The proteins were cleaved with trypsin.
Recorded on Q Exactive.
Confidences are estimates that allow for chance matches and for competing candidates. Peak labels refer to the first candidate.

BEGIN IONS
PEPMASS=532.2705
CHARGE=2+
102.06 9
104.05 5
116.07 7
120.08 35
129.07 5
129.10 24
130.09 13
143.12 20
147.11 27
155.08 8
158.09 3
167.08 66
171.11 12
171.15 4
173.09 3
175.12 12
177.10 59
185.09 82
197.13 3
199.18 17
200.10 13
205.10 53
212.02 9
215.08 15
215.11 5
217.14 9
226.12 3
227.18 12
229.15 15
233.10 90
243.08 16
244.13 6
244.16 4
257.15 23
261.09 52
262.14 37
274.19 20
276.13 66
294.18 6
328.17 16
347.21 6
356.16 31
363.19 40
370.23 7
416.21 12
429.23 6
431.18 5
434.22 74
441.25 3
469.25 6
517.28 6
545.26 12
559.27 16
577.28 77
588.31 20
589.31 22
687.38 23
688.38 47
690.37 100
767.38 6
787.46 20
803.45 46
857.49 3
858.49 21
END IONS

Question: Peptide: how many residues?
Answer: Length: 9 residues.

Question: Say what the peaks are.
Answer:
147.11: y1 +K
262.14: y2 +D
363.19: y3 +T
434.22: y4 +A
577.28: y5 +E(me)
690.37: y6 +L
803.45: y7 +I
261.09: b2 +EM
129.10: y1-H2O
130.09: y1-NH3
244.13: y2-H2O
416.21: y4-H2O
559.27: y5-H2O
243.08: b2-H2O
356.16: b3-H2O
469.25: b4-H2O
102.06: a1
233.10: a2
155.08: int(AT-H2O)
173.09: int(AT)
199.18: int(IL-CO)
227.18: int(IL)
229.15: int(LE(me)-CO)
257.15: int(LE(me))
370.23: int(ILE(me))
431.18: int(E(me)ATD)
104.05: imm. M

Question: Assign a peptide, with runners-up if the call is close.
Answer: {"EMILE(me)ATDK": "very likely"}

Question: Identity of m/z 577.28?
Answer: Peak m/z 577.28 -> y5: the last 5 residues (EATDK), charge 1+.